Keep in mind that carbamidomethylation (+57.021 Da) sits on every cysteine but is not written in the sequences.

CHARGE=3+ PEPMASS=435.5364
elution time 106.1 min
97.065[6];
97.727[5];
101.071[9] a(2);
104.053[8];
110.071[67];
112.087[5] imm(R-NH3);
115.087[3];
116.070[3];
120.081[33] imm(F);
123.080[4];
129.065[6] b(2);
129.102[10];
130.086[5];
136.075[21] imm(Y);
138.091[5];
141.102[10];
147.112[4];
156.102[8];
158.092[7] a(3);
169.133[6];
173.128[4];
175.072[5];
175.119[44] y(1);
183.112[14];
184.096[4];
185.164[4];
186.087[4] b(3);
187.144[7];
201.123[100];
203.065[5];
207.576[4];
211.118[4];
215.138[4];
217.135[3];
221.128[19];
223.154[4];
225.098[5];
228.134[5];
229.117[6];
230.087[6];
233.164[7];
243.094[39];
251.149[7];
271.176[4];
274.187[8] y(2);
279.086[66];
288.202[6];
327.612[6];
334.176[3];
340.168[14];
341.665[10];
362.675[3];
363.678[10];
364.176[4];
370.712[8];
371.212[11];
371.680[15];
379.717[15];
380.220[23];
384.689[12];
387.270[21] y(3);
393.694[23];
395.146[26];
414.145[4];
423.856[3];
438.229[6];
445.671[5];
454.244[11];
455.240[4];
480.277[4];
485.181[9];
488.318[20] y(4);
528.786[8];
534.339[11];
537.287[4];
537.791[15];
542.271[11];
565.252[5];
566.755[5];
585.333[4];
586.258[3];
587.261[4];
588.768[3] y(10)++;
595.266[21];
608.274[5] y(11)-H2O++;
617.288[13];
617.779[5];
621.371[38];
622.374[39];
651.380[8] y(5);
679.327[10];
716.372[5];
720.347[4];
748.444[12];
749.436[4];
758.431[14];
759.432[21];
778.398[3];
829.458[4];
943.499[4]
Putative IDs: {"AGGAFDPYTLVR + a calcium ion in place of two protons (+37.947 Da) (site open)": "75%"}
Neutral mass: 1303.587 Da

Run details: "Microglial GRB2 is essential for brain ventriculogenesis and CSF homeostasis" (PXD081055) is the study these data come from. The sample was sourced from Mus musculus. Sample details: material: whole brain; genotype: wild type (Grb2 fl/fl control). Digestion of the proteins employed trypsin. The peptide ions were fragmented by HCD; the mass spectrometer was Q Exactive Plus.